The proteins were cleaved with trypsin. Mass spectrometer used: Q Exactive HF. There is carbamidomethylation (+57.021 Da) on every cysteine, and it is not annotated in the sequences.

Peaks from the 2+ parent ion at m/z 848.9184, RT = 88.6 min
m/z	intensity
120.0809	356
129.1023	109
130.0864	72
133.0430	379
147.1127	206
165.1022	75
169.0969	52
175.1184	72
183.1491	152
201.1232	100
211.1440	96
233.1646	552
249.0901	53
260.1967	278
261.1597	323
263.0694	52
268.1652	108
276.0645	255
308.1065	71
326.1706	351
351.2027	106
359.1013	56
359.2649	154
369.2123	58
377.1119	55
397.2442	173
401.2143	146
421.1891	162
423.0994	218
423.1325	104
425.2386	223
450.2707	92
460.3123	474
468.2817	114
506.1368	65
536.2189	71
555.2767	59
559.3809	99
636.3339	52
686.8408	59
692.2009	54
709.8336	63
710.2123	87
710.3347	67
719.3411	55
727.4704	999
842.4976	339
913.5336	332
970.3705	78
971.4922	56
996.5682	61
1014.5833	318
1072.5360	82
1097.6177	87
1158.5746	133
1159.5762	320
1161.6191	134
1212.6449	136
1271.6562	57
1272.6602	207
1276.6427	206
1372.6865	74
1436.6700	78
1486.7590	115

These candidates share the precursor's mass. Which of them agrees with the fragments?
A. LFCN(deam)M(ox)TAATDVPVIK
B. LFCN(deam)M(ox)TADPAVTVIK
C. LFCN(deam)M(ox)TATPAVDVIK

B
The b and y ion matches total 12 for A, 16 for B and 12 for C.

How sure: near certain, 99%
Peak identities: y_1 (147.11), y_2 (260.20), y_3 (359.26), y_4 (460.31), y_5 (559.38), y_7 (727.47), y_8 (842.50), y_9 (913.53), y_10 (1014.58), y_11 (1161.62), y_12 (1276.64), y_13 (1436.67), b_2 (261.16), b_3 (421.19), b_4 (536.22), b_8 (970.37), y_1-H2O (129.10), y_1-NH3 (130.09), y_10-H2O (996.57), y_11-CH4SO (1097.62), y_12-CH4SO (1212.64), y_13-H2O^2 (709.83), y_13-NH3^2 (710.33), a_2 (233.16), int. PA (169.10), int. VT (201.12), int. M(ox)T (249.09), int. N(deam)M(ox) (263.07), int. PAV (268.17), int. CN(deam) (276.06), int. FC (308.11), int. PAVT (369.21), int. CN(deam)M(ox) (423.10), int. FCN(deam) (423.13), int. PAVTV (468.28), imm F (120.08), imm C(cam) (133.04)